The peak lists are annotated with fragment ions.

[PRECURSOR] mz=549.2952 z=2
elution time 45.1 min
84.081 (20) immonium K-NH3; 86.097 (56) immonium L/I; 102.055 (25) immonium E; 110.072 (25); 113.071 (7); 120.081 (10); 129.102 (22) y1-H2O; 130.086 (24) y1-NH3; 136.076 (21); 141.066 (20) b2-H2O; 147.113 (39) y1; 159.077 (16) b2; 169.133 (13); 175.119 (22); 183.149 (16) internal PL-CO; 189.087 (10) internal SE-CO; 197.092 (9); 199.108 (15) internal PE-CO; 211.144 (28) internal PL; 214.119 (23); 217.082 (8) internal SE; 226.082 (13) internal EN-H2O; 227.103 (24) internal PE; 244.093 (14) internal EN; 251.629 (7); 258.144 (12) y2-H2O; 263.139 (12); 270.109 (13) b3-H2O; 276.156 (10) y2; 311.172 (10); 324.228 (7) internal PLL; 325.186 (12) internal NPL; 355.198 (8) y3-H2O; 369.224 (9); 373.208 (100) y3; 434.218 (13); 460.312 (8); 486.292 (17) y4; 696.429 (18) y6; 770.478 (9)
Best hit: ASENPLLPEK (very strong, 99%)
Modified residues: none | Monoisotopic mass: 1096.5764 Da | Intensity explained: 73% | Backbone bonds with an ion: 6 of 9 | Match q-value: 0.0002 | Measured neutral mass: 1096.576 Da | Residues whose order the peaks leave open: A1-S2, E3-N4, P5-L6

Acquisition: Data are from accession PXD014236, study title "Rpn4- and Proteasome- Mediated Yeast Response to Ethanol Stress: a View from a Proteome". The sample comes from Saccharomyces cerevisiae. Recorded for this sample: medium: YPD. Digest: trypsin. The mass spectrometer used for acquisition was Q Exactive HF.